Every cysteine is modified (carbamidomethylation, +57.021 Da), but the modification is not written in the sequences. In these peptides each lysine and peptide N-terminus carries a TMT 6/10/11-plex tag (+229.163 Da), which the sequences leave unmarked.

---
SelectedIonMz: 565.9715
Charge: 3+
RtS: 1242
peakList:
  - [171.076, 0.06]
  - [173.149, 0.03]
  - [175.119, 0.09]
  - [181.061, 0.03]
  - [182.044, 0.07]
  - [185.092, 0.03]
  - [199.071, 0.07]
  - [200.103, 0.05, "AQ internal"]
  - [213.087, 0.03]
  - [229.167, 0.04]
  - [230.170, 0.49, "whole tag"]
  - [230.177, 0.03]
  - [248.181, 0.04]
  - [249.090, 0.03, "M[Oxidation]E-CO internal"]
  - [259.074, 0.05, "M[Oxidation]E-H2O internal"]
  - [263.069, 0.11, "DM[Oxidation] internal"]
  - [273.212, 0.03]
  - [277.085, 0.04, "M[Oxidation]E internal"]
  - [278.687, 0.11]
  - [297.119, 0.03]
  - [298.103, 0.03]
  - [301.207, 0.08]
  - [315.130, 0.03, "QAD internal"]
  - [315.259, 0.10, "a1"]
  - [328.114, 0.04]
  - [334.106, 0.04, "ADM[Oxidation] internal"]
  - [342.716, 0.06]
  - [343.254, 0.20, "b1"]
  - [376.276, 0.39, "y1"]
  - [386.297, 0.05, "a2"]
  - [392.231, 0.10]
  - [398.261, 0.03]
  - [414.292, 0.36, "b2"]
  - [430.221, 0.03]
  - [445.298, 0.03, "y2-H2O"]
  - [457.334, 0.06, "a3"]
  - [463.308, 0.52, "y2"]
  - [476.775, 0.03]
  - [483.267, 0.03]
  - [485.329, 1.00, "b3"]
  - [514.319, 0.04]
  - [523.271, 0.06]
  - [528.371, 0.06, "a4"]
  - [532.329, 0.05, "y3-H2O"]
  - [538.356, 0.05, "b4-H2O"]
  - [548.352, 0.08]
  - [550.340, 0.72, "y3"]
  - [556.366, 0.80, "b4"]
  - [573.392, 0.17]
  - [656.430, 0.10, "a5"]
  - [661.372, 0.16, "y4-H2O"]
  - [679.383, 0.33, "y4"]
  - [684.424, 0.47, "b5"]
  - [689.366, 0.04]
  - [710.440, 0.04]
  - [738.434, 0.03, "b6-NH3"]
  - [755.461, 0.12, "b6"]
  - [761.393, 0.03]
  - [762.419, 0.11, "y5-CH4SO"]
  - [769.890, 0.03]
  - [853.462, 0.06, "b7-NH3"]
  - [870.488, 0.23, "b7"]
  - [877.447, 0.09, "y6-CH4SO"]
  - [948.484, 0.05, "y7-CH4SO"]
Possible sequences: {"LAAAQADM[Oxidation]ESSK": "very strong"}
Chemical formula: C65[13C]8H124N16[15N]2O25S; Matched intensity: 81%; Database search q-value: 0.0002; From protein: Guanylate kinase (Guk1, A6HEY0); Residues the ladder does not order: none

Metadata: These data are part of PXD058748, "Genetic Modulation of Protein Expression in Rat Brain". Organism(s): Rattus norvegicus. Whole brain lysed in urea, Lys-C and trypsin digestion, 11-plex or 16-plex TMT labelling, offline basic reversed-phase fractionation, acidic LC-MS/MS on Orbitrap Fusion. Sample conditions: material: whole brain. Proteolysis was carried out with trypsin. MS instrument: Orbitrap Fusion | fragmentation: HCD.